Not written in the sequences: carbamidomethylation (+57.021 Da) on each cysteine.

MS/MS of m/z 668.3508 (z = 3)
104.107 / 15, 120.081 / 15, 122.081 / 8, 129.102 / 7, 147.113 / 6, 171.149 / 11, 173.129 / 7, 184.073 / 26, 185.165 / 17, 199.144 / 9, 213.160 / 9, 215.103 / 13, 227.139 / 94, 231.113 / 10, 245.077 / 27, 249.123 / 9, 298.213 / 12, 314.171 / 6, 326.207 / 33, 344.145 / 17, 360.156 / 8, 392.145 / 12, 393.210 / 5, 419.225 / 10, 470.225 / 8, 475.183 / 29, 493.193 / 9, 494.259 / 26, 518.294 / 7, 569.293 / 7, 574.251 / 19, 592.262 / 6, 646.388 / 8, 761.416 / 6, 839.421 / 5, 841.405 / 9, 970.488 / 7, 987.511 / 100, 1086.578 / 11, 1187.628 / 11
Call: (+42.01)-ALVVDEFTVPEDKVNSAK (prob. 0.99)
PTMs: acetylation on the N-terminus
Error: +2.3 ppm
Bonds covered: 10 of 17
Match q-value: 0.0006
Ion assignments: 147.113 = y1 +K | 419.225 = y4 +NSA | 518.294 = y5 +V | 646.388 = y6 +K | 761.416 = y7 +D | 987.511 = y9 +PE | 494.259 = y9^2 | 1086.578 = y10 +V | 1187.628 = y11 +T | 839.421 = y15^2 | 227.139 = b2 +(+42.01)-AL | 326.207 = b3 +V | 129.102 = y1-H2O | 970.488 = y9-NH3 | 199.144 = a2 | 298.213 = a3 | 185.165 = internal LV-CO | 213.160 = internal LV | 215.103 = internal VD | 231.113 = internal FT-H2O | 245.077 = internal DE | 249.123 = internal FT | 314.171 = internal VVD | 344.145 = internal VDE | 392.145 = internal DEF | 470.225 = internal PEDK | 493.193 = internal DEFT | 569.293 = internal PEDKV | 120.081 = immonium F

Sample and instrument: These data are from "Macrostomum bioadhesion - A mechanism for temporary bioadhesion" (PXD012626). Species of origin: Macrostomum lignano. Conditions of this sample: strain: DV1. Cleaved with trypsin. Precursors were fragmented using HCD; instrument: Q Exactive.